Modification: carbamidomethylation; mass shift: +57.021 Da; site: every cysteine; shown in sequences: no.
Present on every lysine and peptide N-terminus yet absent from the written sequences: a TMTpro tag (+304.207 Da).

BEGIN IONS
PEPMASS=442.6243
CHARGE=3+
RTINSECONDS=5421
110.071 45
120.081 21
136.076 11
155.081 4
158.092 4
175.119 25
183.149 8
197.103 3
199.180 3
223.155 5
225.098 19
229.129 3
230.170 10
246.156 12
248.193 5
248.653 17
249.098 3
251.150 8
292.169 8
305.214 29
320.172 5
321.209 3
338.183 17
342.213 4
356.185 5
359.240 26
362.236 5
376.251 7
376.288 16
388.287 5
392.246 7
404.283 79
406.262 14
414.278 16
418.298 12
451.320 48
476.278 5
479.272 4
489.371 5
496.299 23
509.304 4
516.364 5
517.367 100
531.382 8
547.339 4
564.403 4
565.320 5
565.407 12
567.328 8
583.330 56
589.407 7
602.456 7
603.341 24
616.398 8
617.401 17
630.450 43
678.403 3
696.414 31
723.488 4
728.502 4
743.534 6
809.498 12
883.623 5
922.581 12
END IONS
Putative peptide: VLLLSHLAR
Confidence in the match: 99%
Precursor mass error: -0.4 ppm
Protein: Translocation protein SEC63 homolog (Sec63, Q8VHE0)
Position in protein: 303-311
Observed mass: 1324.851 Da
Labelled peaks: imm H at 110.071; y1-17 at 158.092; y1 at 175.119; SH-28 internal at 197.103; HL-28 internal at 223.155; SH internal at 225.098; y2-17 at 229.129; y2 at 246.156; y4^2 at 248.653; HL internal at 251.150; y5^2 at 292.169; tag ion at 305.214; LSH-18 internal at 320.172; LSH internal at 338.183; y3-17 at 342.213; y3 at 359.240; a1 at 376.288; b1 at 404.283; y4-17 at 479.272; a2 at 489.371; y4 at 496.299; b2 at 517.367; y5-18 at 565.320; y5 at 583.330; a3 at 602.456; b3 at 630.450; y6-18 at 678.403; y6 at 696.414; b4 at 743.534; y7 at 809.498; y8 at 922.581

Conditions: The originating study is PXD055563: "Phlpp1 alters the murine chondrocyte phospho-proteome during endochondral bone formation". The analysed material came from Mus musculus. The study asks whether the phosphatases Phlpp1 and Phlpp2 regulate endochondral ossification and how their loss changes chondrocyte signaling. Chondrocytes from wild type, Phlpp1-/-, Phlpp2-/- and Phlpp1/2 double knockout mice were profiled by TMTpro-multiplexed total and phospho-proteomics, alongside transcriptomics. Conditions of this sample: material: chondrocytes; extract: total protein (unenriched); fraction: 04. Enzyme: trypsin. The experiment used Orbitrap Fusion Lumos as its mass spectrometer.